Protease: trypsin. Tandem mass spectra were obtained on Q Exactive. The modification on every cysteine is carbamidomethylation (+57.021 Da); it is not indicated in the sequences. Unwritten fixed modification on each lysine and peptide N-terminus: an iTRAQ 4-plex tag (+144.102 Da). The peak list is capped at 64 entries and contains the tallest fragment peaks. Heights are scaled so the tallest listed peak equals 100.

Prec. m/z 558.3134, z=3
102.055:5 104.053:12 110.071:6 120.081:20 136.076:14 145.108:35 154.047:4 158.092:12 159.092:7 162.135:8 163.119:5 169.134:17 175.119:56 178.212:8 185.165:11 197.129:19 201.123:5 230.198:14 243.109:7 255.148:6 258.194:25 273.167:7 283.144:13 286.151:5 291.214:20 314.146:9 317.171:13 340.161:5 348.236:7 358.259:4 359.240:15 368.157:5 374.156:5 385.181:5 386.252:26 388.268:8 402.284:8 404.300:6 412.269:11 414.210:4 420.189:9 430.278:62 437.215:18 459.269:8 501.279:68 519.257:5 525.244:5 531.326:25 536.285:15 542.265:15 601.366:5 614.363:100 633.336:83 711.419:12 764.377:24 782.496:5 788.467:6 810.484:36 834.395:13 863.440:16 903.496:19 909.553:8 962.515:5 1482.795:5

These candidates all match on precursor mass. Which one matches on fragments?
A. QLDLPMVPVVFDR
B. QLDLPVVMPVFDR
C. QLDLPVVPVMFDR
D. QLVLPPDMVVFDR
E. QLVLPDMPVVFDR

The answer is B.

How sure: 99%
Fragment annotation: {"imm(M)": 104.053, "imm(F)": 120.081, "whole tag": 145.108, "y1-NH3": 158.092, "int PV-CO": 169.134, "y1": 175.119, "int PV": 197.129, "b1": 273.167, "y5^2": 317.171, "a2": 358.259, "b2": 386.252, "y3-NH3": 420.189, "y3": 437.215, "b3": 501.279, "y4-NH3": 519.257, "y4": 536.285, "b4": 614.363, "y5": 633.336, "b5": 711.419, "y6": 764.377, "b6": 810.484, "y7": 863.440, "b7": 909.553, "y8": 962.515}